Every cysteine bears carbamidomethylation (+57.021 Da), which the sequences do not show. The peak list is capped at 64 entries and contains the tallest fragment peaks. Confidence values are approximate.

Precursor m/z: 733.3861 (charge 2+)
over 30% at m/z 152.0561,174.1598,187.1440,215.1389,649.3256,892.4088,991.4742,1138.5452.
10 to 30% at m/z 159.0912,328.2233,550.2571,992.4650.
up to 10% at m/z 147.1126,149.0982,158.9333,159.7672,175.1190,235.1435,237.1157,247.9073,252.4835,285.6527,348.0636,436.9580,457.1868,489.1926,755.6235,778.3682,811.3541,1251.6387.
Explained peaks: 175.1190 y(1) | 550.2571 y(5) | 649.3256 y(6) | 778.3682 y(7) | 892.4088 y(8) | 991.4742 y(9) | 1138.5452 y(10) | 1251.6387 y(11) | 215.1389 b(2) | 328.2233 b(3) | 187.1440 a(2)
ID: TLIFVNEVSSSNR (firm)
Mods: none
Protein: Putative ATP-dependent RNA helicase ZK686.2 (ZK686.2, P34668)
Measured neutral mass: 1464.758 Da

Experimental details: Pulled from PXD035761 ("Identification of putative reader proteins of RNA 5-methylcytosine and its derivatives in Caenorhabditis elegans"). The sample comes from Caenorhabditis elegans. The protein sample was treated with trypsin for digestion. Measurements were performed with Q Exactive as the instrument. Multiply charged fragments may be listed at their singly charged m/z, since the data were charge-deconvoluted.